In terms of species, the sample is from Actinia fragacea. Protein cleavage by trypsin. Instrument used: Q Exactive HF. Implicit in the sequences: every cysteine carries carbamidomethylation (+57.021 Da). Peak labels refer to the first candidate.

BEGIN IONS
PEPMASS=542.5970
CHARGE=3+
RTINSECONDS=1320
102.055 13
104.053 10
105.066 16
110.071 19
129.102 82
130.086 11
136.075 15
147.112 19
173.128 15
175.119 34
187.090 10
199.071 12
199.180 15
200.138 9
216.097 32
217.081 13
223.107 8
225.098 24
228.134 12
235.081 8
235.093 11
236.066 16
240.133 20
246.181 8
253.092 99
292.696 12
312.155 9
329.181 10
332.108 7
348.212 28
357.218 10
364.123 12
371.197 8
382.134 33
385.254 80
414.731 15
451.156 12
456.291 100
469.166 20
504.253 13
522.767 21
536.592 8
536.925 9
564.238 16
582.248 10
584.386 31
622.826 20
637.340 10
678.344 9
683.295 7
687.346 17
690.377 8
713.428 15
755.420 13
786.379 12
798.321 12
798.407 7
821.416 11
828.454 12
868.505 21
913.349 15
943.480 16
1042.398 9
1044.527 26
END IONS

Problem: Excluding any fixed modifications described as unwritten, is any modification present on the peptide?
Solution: No modifications to list.

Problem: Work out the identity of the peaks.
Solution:
- y(1), 175.119
- y(3), 385.254
- y(4), 456.291
- y(5), 584.386
- y(5)(2+), 292.696
- y(6), 713.428
- y(6)(2+), 357.218
- y(7), 828.454
- y(7)(2+), 414.731
- y(8), 943.480
- y(9), 1044.527
- y(9)(2+), 522.767
- y(11)(2+), 622.826
- y(12)(2+), 687.346
- y(13)(3+), 504.253
- b(2), 253.092
- b(3), 382.134
- b(4), 469.166
- b(5), 582.248
- b(6), 683.295
- b(7), 798.321
- b(8), 913.349
- b(9), 1042.398
- y(6)-H2O(2+), 348.212
- y(12)-H2O(2+), 678.344
- b(2)-H2O, 235.081
- b(3)-H2O, 364.123
- b(4)-H2O, 451.156
- b(5)-H2O, 564.238
- a(2), 225.098
- precursor-H2O(3+), 536.592
- precursor-NH3(3+), 536.925
- int(ES-H2O), 199.071
- int(KA), 200.138
- int(ES), 217.081
- int(EKA), 329.181
- int(TDD), 332.108
- immonium E, 102.055
- immonium H, 110.071

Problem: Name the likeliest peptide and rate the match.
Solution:
* DHESITDDEKAPLR (99%)